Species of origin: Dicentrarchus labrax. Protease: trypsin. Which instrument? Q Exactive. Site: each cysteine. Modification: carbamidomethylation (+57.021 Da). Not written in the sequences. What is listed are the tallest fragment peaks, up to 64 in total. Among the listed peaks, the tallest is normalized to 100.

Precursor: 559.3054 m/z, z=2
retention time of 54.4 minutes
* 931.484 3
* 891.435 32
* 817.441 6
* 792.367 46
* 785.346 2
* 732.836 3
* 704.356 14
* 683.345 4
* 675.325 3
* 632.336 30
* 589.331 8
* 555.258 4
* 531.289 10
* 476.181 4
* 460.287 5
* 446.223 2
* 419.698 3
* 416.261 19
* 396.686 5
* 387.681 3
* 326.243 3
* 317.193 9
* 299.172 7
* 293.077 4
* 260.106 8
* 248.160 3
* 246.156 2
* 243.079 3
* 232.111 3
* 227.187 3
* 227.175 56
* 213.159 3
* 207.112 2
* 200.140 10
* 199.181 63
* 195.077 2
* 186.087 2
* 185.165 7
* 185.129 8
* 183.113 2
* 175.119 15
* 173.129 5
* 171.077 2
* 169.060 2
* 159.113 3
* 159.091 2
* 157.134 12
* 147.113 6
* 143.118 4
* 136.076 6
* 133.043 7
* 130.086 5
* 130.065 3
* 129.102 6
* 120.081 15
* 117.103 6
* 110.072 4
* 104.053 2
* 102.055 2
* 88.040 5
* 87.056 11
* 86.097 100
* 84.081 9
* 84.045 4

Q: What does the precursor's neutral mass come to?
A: Take the m/z, subtract 1.00728, multiply what remains by 2, and you get 1116.596 Da.

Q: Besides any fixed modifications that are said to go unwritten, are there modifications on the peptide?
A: None to report.

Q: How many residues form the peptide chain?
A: 10 residues in total.

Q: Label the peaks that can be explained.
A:
175.119	y1 +R
246.156	y2 +A
317.193	y3 +A
416.261	y4 +V
531.289	y5 +D
632.336	y6 +T
792.367	y7 +C
396.686	y7++
891.435	y8 +V
446.223	y8++
227.175	b2 +LL
326.243	b3 +V
387.681	y7-H2O++
199.181	a2
185.165	internal LV-CO
213.159	internal LV
232.111	internal VC-CO
260.106	internal VC
476.181	internal VCTD
86.097	Imm-L/I
88.040	Imm-D
133.043	Imm-C(cam)

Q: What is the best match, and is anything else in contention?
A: LLVCTDVAAR - 0.99